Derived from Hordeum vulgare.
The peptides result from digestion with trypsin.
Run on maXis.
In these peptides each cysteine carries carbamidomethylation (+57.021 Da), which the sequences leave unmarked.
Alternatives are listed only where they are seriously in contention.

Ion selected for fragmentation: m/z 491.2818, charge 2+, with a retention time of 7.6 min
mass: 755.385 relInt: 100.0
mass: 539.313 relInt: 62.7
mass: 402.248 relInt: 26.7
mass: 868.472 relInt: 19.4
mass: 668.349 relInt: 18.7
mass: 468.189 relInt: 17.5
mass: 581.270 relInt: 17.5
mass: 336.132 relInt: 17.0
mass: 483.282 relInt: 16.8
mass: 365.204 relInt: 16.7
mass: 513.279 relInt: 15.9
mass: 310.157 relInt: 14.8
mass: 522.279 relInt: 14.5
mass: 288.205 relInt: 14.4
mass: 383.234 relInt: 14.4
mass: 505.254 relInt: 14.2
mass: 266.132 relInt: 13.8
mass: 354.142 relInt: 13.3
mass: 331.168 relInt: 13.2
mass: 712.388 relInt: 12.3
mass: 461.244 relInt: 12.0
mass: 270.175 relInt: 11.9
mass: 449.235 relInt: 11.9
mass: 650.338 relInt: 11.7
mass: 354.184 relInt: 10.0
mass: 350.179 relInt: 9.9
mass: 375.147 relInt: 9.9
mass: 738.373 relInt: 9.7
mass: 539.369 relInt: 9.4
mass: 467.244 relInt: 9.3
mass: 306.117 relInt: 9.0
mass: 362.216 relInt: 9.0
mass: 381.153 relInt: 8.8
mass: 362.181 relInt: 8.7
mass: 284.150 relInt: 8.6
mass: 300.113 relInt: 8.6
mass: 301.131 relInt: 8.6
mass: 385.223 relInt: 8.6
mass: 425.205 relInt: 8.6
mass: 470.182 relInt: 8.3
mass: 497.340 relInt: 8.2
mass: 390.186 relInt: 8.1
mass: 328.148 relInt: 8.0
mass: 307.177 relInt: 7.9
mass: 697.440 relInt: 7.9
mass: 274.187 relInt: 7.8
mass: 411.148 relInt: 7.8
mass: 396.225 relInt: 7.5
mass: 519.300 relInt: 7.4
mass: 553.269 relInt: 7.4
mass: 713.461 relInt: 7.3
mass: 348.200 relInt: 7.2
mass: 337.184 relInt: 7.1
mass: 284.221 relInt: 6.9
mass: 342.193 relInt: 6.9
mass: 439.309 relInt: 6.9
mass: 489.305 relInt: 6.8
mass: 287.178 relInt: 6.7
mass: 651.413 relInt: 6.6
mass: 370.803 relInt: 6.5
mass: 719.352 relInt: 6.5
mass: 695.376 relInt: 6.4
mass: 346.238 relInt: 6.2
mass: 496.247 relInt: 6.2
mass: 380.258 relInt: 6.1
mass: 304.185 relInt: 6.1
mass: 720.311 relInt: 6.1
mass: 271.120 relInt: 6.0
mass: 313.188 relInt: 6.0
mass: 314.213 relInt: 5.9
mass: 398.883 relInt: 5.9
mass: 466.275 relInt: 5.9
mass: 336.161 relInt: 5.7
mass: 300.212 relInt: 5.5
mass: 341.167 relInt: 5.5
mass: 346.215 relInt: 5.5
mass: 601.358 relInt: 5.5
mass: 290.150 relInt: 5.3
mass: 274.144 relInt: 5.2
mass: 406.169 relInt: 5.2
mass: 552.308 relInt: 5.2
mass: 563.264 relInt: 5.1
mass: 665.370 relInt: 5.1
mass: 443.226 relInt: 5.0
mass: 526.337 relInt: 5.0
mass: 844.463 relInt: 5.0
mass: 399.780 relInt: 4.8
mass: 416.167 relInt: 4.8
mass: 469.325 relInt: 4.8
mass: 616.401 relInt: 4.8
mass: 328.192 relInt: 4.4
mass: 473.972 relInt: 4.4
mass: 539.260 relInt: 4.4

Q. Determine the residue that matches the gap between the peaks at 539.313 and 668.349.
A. Taking the difference yields 129.036, in agreement with glutamate (E), residue mass 129.043.

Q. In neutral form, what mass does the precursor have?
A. 980.549 Da, where the mass equals 2 times (m/z − 1.00728).

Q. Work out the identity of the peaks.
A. y2 +IR = 288.21 | y3 +N = 402.25 | y4 +H = 539.31 | y5 +E = 668.35 | y6 +S = 755.39 | y7 +L = 868.47 | b3 +ILS = 314.21 | y3-NH3 = 385.22 | y4-NH3 = 522.28 | y5-H2O = 650.34 | internal SEH-H2O = 336.13 | internal SEH = 354.14 | internal EHN = 381.15 | internal SEHN = 468.19

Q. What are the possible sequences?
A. ILSEHNIR
ID confidence: confident
Lower-ranked matches: none in contention

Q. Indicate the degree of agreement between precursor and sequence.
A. +8.9 ppm, based on a calculated m/z of 491.2774.